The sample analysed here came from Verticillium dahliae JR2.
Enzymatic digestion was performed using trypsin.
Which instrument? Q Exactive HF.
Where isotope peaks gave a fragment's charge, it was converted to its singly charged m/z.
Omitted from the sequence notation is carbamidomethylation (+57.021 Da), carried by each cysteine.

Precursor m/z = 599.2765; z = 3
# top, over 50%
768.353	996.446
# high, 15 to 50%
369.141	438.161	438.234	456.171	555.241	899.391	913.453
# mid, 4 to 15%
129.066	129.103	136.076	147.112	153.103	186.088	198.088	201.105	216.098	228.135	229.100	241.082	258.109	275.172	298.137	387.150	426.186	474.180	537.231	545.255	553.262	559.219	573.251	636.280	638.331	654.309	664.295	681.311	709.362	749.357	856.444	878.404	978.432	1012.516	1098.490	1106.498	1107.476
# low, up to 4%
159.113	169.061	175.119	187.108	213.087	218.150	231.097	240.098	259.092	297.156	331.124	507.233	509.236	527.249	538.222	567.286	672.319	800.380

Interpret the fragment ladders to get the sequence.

A precursor at m/z 599.2765 with charge 3+ means a neutral mass of 1794.808 Da.

y ions, from the C-terminus, starting at water plus a proton (19.018):
y1 147.112: +128.094 = K
y2 218.150: +71.038 = A
y3 275.172: +57.022 = G
y4 438.234: +163.062 = Y
y5 553.262: +115.028 = D
y7 768.353: +215.091 = a gap, perhaps N + T, or Q + S
y8 899.391: +131.038 = M
y9 996.446: +97.055 = P
Subtract the last y ion from the whole peptide (MH+): 799.37 = a gap of unknown composition

b ladder, starting at 1.007 for a proton, read from the N-terminus:
b2 259.092: +258.085 = maybe E + E
b3 387.150: +128.058 = Q
b4 474.180: +87.030 = S
b5 573.251: +99.071 = V
b6 672.319: +99.068 = V
b7 800.380: +128.061 = Q

Result: {258.085}QSVVQPM{215.091}DYGAK, incomplete where a mass is shown.

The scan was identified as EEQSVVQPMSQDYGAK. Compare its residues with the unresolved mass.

The gap of 258.085 is EE, calculated 258.085.
The gap of 215.091 is SQ, calculated 215.091.
Peptide mass: 1794.809 Da (calculated).

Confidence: 99%
Peaks accounted for:
996.45 → y9
768.35 → y7
555.24 → b5-H2O
438.23 → y4
899.39 → y8
369.14 → b3-H2O
456.17 → b4-H2O
573.25 → b5
136.08 → immonium Y
553.26 → y5
241.08 → b2-H2O
559.22 → internal-PMSQD
275.17 → y3
198.09 → internal-QS-H2O
1107.48 → y10-NH3
1106.50 → y10-H2O
228.14 → internal-VQ
201.11 → internal-PM-CO
474.18 → b4
654.31 → b6-H2O
129.10 → y1-H2O
387.15 → b3
978.43 → y9-H2O
545.26 → a5
147.11 → y1
216.10 → internal-QS
258.11 → internal-EQ
664.30 → y6-NH3
129.07 → internal-GA
229.10 → internal-PM
672.32 → b6
800.38 → b7
259.09 → b2
159.11 → internal-SV-CO
331.12 → internal-SQD
218.15 → y2
187.11 → internal-SV
231.10 → a2
240.10 → internal-EQ-H2O